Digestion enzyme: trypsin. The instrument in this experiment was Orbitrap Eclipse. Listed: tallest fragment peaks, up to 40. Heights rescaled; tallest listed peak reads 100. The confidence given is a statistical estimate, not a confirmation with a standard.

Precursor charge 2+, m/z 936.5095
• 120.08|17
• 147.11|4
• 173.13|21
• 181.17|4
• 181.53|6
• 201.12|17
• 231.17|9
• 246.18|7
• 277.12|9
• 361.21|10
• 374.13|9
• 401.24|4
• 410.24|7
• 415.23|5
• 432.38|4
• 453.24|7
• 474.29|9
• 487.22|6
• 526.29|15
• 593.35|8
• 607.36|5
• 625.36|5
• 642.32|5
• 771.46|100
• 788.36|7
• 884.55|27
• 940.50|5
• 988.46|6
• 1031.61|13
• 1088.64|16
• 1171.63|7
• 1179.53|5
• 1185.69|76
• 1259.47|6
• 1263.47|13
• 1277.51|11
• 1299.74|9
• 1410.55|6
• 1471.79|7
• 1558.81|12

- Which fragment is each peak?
  147.11 y1+ +K | 246.18 y2+ +V | 361.21 y3+ +D | 474.29 y4+ +L | 771.46 y7+ +PSI | 884.55 y8+ +I | 1031.61 y9+ +F | 1088.64 y10+ +G | 1185.69 y11+ +P | 593.35 y11++ | 1299.74 y12+ +N | 1471.79 y14+ +GD | 1558.81 y15+ +S | 201.12 b2+ +SI | 401.24 b4+ +IS | 173.13 a2+ | 374.13 internal-SGDN | 415.23 internal-PGFI | 526.29 internal-PSILD | 625.36 internal-PSILDV | 120.08 immonium F

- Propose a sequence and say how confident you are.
  SIISGDNPGFIPSILDVK
Estimated confidence: 99%

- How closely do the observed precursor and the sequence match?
  Referenced to the computed m/z of 936.5093, the error is +0.2 ppm.

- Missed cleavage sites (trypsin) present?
  None present.